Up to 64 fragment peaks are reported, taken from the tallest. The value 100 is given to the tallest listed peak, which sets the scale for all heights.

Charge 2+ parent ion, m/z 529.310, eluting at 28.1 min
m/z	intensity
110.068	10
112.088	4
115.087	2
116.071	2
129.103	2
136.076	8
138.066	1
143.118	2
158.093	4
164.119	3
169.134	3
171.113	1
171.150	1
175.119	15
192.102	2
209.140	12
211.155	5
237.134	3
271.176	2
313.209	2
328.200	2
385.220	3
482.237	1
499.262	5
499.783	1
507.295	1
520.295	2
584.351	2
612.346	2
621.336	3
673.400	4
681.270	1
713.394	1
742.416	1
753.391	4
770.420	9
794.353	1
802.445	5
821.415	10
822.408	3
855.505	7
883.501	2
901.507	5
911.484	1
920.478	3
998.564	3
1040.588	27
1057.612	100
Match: RVENITGIR
How sure: firm
Formula: C44H80N16O14 | Theoretical neutral mass: 1056.6040 Da | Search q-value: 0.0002 | Precursor neutral mass: 1056.605 Da
Fragment matches:
1057.612  precursor
175.119  y1
770.420  b7
855.505  a8
901.507  y8
802.445  y7
499.262  b4
673.400  y6
158.093  y1-NH3
112.088  imm(R-NH3)
753.391  b7-NH3
385.220  b3
584.351  a5
612.346  b5
883.501  b8
271.176  y2-NH3
328.200  y3-NH3
482.237  b4-NH3
713.394  b6

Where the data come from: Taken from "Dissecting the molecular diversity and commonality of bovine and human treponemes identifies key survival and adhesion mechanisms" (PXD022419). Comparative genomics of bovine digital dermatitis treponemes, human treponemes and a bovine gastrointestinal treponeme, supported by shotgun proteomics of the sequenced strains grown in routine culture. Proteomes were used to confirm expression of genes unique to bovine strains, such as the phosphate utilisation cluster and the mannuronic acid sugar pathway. The sample: organism: Treponema pedis; material: cell pellet. Proteolytic enzyme: trypsin. Measurements were performed with Q Exactive as the instrument.